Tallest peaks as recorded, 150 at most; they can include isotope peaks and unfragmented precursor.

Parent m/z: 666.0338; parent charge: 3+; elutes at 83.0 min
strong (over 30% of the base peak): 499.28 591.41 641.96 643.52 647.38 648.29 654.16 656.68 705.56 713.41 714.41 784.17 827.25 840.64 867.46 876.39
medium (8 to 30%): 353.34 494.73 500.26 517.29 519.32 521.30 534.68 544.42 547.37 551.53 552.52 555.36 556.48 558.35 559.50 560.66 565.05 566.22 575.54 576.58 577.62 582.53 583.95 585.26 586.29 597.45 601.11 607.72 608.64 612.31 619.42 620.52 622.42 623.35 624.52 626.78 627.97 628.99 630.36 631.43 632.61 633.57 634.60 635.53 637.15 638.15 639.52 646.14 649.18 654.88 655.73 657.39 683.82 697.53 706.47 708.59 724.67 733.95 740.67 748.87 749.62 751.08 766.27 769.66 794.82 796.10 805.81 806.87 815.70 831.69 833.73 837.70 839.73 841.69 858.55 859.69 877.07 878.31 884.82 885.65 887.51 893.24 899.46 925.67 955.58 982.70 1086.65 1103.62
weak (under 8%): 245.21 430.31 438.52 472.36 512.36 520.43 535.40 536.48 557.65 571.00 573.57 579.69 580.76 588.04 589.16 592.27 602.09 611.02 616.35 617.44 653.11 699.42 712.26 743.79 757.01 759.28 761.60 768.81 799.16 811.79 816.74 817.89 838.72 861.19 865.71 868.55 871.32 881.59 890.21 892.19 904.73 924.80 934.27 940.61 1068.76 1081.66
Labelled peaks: 876.39 y16(2+), 827.25 y15(2+), 713.41 y6, 499.28 y4, 887.51 b8, 733.95 y13(2+), 619.42 y11(2+), 769.66 y14(2+), 555.36 y10(2+), 500.26 y4+i, 749.62 b14(2+), 899.46 y8, 612.31 y5, 759.28 b7, 245.21 b2
Ranked matches:
  MIVDATQKPIGETLPINR [confident, 99%]
Modified residues: none | Monoisotopic mass: 1995.0823 Da | Intensity explained: 17% | Bond coverage: 10 of 17 | Source protein: Glutamine synthetase repressor (glnR, A0A0H3KG70) | Location: 97-114 | Taxon: Staphylococcus aureus | Precursor neutral mass: 1995.080 Da | Order not shown by the fragments: M1-I2, T6-Q7, P9-I10, G11-E12, P15-R18

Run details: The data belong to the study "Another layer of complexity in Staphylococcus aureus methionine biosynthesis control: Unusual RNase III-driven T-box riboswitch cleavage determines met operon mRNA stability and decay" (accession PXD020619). The sample material stems from Staphylococcus aureus subsp. aureus str. Newman. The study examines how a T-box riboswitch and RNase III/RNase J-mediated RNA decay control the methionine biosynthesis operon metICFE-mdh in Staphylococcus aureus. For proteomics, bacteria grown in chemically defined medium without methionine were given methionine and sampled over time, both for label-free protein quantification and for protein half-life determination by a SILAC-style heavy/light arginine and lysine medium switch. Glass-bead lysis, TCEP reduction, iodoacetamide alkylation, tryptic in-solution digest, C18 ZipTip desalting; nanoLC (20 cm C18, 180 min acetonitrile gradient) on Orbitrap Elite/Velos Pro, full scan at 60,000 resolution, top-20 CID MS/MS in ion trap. The digesting enzyme was trypsin. The technique used to fragment the peptides was CID. Fragment masses are of low resolution, good to about 0.5 m/z.